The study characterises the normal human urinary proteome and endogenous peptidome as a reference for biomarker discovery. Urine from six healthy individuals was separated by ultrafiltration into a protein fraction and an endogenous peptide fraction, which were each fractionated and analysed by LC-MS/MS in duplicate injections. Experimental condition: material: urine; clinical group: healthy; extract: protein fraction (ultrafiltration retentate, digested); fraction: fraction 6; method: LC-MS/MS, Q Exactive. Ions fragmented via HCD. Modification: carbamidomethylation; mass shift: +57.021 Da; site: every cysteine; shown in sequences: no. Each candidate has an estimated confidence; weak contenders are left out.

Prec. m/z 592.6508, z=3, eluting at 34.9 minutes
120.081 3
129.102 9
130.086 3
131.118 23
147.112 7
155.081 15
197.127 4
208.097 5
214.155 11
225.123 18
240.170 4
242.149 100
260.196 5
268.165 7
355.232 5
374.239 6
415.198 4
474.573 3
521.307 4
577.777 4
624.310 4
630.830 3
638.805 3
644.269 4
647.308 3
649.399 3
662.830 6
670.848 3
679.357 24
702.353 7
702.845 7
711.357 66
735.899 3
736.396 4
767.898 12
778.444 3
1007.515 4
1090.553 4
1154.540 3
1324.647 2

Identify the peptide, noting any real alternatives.
IQIPGIM(ox)NDEKFNLK (0.99)

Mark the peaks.
147.112	y(1)
260.196	y(2)
374.239	y(3)
521.307	y(4)
649.399	y(5)
778.444	y(6)
1007.515	y(8)
1154.540	y(9)
577.777	y(9)^2+
1324.647	y(11)
662.830	y(11)^2+
711.357	y(12)^2+
474.573	y(12)^3+
767.898	y(13)^2+
242.149	b(2)
355.232	b(3)
129.102	y(1)-H2O
130.086	y(1)-NH3
1090.553	y(9)-CH4SO
630.830	y(11)-CH4SO^2+
679.357	y(12)-CH4SO^2+
702.353	y(12)-H2O^2+
702.845	y(12)-NH3^2+
735.899	y(13)-CH4SO^2+
225.123	b(2)-NH3
214.155	a(2)
155.081	int PG
268.165	int IPG
415.198	int PGIM(ox)
644.269	int PGIM(ox)ND
120.081	imm F
736.396	y(13)-CH4SO^2+ isotope